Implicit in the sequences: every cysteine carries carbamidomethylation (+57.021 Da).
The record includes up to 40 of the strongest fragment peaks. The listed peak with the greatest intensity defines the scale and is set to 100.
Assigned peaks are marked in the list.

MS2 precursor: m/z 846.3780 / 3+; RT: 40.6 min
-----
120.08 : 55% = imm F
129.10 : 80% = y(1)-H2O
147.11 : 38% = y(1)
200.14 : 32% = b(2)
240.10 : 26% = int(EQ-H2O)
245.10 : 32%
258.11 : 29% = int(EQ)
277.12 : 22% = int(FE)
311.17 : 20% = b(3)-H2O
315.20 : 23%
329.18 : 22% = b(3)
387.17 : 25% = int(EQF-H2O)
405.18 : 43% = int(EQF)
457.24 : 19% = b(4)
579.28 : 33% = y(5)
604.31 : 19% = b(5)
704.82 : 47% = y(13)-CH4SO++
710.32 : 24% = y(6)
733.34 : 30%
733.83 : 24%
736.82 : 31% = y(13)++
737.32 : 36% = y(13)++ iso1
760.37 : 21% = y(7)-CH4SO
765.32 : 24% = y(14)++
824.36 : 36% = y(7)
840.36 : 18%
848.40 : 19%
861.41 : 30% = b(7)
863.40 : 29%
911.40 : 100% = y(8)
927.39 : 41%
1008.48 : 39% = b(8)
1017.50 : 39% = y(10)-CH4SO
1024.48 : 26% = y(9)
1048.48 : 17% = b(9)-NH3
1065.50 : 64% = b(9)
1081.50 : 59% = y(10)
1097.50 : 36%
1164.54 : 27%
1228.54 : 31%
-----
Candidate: AKEQFEQFGPMM(diox)GLSNMGDM(ox)IK
Match confidence: low
Runners-up: AKEQFEQFGPM(diox)MGLSNMGDM(ox)IK (low)

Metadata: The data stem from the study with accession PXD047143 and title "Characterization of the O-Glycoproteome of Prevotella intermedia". The analysed material came from Prevotella intermedia ATCC 25611 = DSM 20706. Protein cleavage by trypsin. Note that the instrument was Orbitrap Fusion Lumos.